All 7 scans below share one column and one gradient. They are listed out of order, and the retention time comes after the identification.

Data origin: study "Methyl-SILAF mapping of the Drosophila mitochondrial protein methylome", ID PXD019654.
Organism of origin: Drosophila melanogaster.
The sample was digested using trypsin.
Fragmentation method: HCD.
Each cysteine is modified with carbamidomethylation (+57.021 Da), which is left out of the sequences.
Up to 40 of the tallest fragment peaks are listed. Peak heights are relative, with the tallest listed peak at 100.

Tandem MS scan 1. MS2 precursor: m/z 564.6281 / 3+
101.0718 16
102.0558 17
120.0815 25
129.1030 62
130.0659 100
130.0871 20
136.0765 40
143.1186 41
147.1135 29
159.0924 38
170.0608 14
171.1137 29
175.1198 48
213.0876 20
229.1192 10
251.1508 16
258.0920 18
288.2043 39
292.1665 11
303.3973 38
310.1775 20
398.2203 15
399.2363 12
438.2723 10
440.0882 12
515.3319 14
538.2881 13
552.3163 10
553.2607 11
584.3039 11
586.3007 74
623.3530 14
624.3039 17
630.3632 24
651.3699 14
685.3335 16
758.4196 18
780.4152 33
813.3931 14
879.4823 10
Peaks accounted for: y1-H2O (129.1030) | imm Y (136.0765) | y6 (780.4152) | y1 (147.1135) | imm F (120.0815) | y2 (310.1775) | y1-NH3 (130.0871) | imm E (102.0558) | b2 (251.1508) | b6 (685.3335) | imm Q (101.0718) | b3 (398.2203) | y5 (651.3699) | b7 (813.3931) | y4 (538.2881) | y2-H2O (292.1665) | y7 (879.4823)
Peptide call: IHFATDQVEIEVYK
P(correct): 0.99
Retention time: 103.1 min

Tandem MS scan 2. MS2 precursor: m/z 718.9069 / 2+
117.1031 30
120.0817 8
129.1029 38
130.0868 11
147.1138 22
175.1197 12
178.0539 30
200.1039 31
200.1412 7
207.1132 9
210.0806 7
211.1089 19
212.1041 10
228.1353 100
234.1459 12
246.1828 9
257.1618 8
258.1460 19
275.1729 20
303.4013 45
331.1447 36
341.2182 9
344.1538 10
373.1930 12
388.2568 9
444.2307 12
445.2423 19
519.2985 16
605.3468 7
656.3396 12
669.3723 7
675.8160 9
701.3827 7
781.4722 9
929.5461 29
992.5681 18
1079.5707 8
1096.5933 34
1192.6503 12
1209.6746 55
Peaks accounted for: b2 (228.1353) | y11 (1209.6746) | y1-H2O (129.1029) | y10 (1096.5933) | y1 (147.1138) | b2-NH3 (211.1089) | y4 (445.2423) | b9 (992.5681) | y11-NH3 (1192.6503) | y6 (656.3396) | y2 (234.1459) | y1-NH3 (130.0868) | int(PN) (212.1041) | b7 (781.4722) | b3 (341.2182) | y10-NH3 (1079.5707) | y11^2+ (605.3468) | a2 (200.1412) | y12^2+ (669.3723)
Peptide call: VQIGNLRPNPNSK
P(correct): 0.99
Retention time: 68.5 min

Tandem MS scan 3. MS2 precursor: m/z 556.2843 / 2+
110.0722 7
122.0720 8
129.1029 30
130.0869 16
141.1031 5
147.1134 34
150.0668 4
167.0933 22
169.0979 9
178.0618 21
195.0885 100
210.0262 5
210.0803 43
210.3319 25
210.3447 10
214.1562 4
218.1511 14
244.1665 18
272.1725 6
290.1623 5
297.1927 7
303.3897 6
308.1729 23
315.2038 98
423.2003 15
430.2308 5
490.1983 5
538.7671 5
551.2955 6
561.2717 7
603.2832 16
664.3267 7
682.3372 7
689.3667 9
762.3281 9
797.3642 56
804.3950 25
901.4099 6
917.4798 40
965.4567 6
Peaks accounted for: b2 (195.0885) | y3 (315.2038) | b7 (797.3642) | y8 (917.4798) | y1 (147.1134) | y1-H2O (129.1029) | y7 (804.3950) | b3 (308.1729) | a2 (167.0933) | y1-NH3 (130.0869) | b4 (423.2003) | y2 (218.1511) | int(PA) (169.0979) | y6 (689.3667) | y5 (561.2717) | imm H (110.0722) | b6-H2O (664.3267) | b6 (682.3372) | y3-H2O (297.1927) | b5 (551.2955) | b9 (965.4567) | int(PA-CO) (141.1031) | int(DKMD) (490.1983) | y4 (430.2308) | b3-H2O (290.1623)
Peptide call: GHLDKMDPAK
P(correct): 0.99
Retention time: 43.8 min

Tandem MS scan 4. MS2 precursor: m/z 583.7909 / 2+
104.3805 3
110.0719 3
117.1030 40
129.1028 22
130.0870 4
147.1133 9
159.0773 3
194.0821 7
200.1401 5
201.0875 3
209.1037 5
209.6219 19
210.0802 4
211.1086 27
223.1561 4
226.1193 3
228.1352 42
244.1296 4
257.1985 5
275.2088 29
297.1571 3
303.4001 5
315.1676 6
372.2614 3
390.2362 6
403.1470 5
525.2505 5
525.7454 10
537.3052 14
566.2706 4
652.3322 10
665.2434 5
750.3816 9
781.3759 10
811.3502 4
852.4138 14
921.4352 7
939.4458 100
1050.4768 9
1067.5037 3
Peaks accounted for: y8 (939.4458) | b2 (228.1352) | y2 (275.2088) | b2-NH3 (211.1086) | y1-H2O (129.1028) | y7 (852.4138) | y4 (537.3052) | y9-NH3^2+ (525.7454) | y5 (652.3322) | y6 (781.3759) | y1 (147.1133) | y9-NH3 (1050.4768) | y8-H2O (921.4352) | y3 (390.2362) | b3 (315.1676) | y9-H2O^2+ (525.2505) | int(SAED) (403.1470) | y2-H2O (257.1985) | a2 (200.1401) | y1-NH3 (130.0870) | int(DK) (244.1296) | y9 (1067.5037) | b3-H2O (297.1571) | int(AE) (201.0875) | int(SA) (159.0773)
Peptide call: VQSAEDFDKK
P(correct): 0.99
Retention time: 47.8 min

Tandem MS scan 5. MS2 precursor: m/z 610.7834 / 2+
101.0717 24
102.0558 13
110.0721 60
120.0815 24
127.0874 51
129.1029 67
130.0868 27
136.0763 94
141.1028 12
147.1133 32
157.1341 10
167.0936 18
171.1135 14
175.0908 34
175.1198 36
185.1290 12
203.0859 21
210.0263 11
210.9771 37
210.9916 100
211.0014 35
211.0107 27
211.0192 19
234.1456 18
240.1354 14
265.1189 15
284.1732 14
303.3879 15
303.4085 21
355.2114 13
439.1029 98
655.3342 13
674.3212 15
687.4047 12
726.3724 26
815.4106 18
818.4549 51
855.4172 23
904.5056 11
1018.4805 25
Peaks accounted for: imm Y (136.0763) | y1-H2O (129.1029) | imm H (110.0721) | a2 (175.0908) | y1 (147.1133) | y1-NH3 (130.0868) | y6 (726.3724) | y8 (1018.4805) | y7 (855.4172) | b2 (203.0859) | y2 (284.1732) | imm E (102.0558) | y3 (355.2114) | y5 (655.3342)
Peptide call: AMYEAWNAHK
P(correct): 0.99
Retention time: 71.6 min

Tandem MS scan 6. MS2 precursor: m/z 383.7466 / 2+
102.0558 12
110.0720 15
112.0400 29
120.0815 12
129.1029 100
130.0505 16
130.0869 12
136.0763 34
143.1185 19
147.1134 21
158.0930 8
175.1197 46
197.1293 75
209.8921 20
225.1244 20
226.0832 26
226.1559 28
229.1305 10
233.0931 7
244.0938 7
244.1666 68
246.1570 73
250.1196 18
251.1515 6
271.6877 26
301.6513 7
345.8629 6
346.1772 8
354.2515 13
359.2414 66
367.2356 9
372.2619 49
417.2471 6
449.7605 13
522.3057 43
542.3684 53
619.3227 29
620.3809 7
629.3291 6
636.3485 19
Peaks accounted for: y1-H2O (129.1029) | a2 (197.1293) | y2 (244.1666) | y5 (542.3684) | y3 (372.2619) | b1 (112.0400) | y2-H2O (226.1559) | y5^2+ (271.6877) | y1 (147.1134) | b2 (225.1244) | y3-H2O (354.2515) | y1-NH3 (130.0869) | b6 (620.3809)
Peptide call: (-17.03)-QLGLKPK
P(correct): 0.99
Retention time: 67.2 min

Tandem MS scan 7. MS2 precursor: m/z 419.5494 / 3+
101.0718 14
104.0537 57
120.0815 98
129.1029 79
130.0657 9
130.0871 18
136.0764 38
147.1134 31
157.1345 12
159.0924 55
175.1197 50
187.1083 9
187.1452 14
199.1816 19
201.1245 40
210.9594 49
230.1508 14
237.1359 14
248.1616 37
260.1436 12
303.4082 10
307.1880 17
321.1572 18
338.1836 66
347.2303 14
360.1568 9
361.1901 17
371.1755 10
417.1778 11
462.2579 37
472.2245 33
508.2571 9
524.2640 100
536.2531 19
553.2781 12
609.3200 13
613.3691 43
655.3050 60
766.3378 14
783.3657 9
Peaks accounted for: y3 (524.2640) | y2 (338.1836) | y4 (655.3050) | imm M (104.0537) | imm W (159.0924) | y1 (175.1197) | imm Y (136.0764) | y2-NH3 (321.1572) | b3 (361.1901) | imm Q (101.0718) | y5-NH3 (766.3378) | int(KT) (230.1508) | b2 (260.1436) | y5 (783.3657)
Peptide call: MKTLQMWYR
P(correct): 0.99
Retention time: 95.8 min